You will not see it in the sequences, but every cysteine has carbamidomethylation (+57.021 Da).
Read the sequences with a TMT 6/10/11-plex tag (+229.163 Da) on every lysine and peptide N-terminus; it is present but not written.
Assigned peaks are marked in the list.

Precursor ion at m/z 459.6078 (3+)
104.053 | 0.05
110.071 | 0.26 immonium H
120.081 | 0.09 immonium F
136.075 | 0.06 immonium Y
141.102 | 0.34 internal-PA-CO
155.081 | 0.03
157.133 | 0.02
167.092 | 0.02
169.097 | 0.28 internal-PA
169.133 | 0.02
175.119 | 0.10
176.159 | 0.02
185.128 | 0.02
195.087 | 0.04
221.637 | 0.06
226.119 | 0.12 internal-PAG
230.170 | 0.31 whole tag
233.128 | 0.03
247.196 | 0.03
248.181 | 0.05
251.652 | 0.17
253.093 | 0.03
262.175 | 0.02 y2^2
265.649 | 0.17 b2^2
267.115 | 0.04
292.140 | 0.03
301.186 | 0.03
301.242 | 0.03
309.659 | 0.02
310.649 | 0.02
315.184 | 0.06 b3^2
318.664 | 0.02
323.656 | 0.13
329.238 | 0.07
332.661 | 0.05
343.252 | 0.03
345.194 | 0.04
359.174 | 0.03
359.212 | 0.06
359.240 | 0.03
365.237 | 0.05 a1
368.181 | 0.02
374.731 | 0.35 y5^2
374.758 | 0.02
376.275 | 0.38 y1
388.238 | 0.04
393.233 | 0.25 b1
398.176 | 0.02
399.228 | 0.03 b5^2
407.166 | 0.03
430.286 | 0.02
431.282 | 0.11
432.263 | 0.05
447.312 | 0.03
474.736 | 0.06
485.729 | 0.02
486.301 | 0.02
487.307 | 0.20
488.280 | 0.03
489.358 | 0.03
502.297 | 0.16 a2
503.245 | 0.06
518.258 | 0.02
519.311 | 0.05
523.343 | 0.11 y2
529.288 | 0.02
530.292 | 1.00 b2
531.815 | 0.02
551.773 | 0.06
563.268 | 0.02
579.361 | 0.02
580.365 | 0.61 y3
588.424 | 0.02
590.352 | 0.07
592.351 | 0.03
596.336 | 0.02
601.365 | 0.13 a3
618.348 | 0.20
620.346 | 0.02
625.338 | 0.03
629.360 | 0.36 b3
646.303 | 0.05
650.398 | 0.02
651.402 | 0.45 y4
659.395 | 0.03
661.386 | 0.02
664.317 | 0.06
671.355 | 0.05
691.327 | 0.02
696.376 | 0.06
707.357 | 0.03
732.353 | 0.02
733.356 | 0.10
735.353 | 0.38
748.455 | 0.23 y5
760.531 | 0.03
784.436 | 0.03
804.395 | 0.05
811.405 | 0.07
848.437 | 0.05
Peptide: YHVPAGFK
Certainty: 99%
Runners-up: none
PTMs: only the fixed ones | Monoisotopic mass: 1375.8018 Da | Precursor error: -0.2 ppm | Share of listed intensity explained: 61% | Cleavages seen: 7 of 7 | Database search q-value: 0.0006 | Source protein: Flavodoxin family protein (DQK91_20205, A0A6P1ZBE6) | Residues: 90-97 | Protein's organism: Oceanidesulfovibrio marinus | Specificity: one end was not made by the enzyme

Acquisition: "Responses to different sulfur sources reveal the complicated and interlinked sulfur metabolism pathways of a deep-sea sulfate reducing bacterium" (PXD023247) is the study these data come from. The biological source of the sample is Oceanidesulfovibrio marinus. The peptides come from proteins digested with trypsin. Instrument: Q Exactive Plus; fragmentation: HCD.